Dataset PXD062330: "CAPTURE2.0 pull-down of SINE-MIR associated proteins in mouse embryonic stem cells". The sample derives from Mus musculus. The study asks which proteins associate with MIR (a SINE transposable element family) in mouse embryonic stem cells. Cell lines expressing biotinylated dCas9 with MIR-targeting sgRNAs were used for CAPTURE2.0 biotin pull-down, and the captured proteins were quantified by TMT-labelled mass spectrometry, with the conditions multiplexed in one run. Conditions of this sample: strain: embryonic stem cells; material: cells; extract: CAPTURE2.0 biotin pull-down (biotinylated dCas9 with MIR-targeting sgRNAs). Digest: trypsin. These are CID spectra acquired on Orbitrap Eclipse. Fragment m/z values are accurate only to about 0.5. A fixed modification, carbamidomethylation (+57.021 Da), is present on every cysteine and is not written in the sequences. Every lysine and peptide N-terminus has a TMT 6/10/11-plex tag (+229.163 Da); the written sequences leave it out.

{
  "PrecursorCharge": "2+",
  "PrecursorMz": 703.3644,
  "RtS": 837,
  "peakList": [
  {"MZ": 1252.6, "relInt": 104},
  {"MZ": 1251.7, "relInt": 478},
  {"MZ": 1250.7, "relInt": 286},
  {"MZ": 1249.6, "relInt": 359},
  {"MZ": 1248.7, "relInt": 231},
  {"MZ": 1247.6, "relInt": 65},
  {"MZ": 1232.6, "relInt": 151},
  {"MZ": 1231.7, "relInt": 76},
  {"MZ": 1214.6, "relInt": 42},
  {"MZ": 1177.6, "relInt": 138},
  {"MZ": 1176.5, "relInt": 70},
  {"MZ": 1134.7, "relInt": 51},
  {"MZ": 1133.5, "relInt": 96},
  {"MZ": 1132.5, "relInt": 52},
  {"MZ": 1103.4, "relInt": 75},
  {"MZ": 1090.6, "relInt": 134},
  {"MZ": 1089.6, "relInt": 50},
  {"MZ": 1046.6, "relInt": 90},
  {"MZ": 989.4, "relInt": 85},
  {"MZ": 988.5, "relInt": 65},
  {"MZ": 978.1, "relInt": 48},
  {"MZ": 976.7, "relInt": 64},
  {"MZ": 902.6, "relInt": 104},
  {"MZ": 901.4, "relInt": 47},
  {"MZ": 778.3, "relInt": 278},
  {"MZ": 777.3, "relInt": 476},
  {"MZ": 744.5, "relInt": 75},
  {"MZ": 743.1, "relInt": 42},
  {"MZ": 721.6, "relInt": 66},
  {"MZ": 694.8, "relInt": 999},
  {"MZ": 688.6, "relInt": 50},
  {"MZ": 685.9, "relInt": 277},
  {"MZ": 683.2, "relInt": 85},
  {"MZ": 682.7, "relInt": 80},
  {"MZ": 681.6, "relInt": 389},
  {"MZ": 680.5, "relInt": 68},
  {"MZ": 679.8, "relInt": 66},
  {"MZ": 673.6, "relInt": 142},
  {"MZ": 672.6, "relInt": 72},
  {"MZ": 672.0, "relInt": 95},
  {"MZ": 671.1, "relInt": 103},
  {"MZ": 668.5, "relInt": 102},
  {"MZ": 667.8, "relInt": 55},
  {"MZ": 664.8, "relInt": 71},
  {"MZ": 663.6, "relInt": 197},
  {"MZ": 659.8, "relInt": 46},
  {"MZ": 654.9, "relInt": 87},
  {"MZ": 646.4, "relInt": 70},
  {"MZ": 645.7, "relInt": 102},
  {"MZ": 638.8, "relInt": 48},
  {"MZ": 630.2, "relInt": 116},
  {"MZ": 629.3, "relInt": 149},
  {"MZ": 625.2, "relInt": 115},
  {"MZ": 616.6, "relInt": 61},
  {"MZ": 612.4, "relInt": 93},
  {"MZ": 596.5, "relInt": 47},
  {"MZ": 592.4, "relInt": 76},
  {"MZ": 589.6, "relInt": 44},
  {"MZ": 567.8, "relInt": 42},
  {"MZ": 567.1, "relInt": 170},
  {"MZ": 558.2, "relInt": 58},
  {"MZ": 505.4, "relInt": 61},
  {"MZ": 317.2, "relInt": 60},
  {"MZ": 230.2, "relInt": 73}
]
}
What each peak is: [(317.2, "b1"), (505.4, "b3"), (592.4, "b4"), (612.4, "y6-17"), (629.3, "y6"), (694.8, "prec-18(2+)"), (777.3, "b6"), (778.3, "b6+i"), (901.4, "y9"), (988.5, "y10"), (1089.6, "y11"), (1132.5, "b10"), (1214.6, "b11-17"), (1231.7, "b11")]
Likeliest peptide: STSSANPGNSVR 0.99
Modified residues: only the fixed ones
Calculated mass: 1404.7160 Da
Explained intensity: 31%
Backbone bonds with an ion: 7 of 11
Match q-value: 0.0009
Species: Mus musculus
Precursor neutral mass: 1404.714 Da
Residues the ladder does not order: A5-N6, P7-S10